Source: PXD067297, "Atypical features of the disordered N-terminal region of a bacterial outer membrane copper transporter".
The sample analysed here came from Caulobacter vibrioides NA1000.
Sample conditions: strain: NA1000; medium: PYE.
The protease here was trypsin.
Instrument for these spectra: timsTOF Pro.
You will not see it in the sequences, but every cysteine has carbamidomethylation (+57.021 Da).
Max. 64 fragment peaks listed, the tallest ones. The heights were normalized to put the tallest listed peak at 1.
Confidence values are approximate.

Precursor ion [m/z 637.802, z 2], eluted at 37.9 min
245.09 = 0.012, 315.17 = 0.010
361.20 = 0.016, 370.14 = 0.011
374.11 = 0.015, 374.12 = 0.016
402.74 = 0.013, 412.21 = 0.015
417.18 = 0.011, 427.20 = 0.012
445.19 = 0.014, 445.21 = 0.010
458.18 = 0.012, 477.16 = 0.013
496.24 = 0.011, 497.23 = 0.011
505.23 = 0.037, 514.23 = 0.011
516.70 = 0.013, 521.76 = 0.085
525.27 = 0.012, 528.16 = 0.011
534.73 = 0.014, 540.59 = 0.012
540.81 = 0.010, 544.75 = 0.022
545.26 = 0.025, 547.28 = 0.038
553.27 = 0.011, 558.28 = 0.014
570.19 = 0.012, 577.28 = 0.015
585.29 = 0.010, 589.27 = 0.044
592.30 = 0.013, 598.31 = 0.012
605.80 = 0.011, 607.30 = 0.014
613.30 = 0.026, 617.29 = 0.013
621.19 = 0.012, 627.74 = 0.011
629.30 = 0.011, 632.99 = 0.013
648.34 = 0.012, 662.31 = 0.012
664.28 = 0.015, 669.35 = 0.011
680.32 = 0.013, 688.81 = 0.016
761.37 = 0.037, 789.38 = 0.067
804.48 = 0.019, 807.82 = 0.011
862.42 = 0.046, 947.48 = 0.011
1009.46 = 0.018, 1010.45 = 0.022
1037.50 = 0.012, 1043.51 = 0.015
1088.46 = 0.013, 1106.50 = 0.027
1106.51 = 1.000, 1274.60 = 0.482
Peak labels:
- y(2), 361.20
- y(3), 547.28
- y(4), 662.31
- y(5), 761.37
- y(6), 862.42
- y(7), 1009.46
- y(7)^2, 505.23
- y(8), 1106.51
- y(9)^2, 589.27
- b(5), 514.23
- b(6), 613.30
- y(8)-H2O^2, 544.75
- precursor-CH4SO^2, 605.80
- precursor-NH3^2, 629.30
- precursor, 1274.60
- int PM(+15.99), 245.09
- int APM(+15.99)T, 417.18
- int PM(+15.99)TV, 445.21
- y(8)-H2O^2 iso1, 545.26
- y(7) iso1, 1010.45
Best candidate: PAPM(+15.99)TVDWWR (0.99)
Share of listed intensity explained: 73%
Bonds covered: 8 of 9
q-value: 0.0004
Precursor neutral mass: 1273.589 Da
Residues the ladder does not order: W9-R10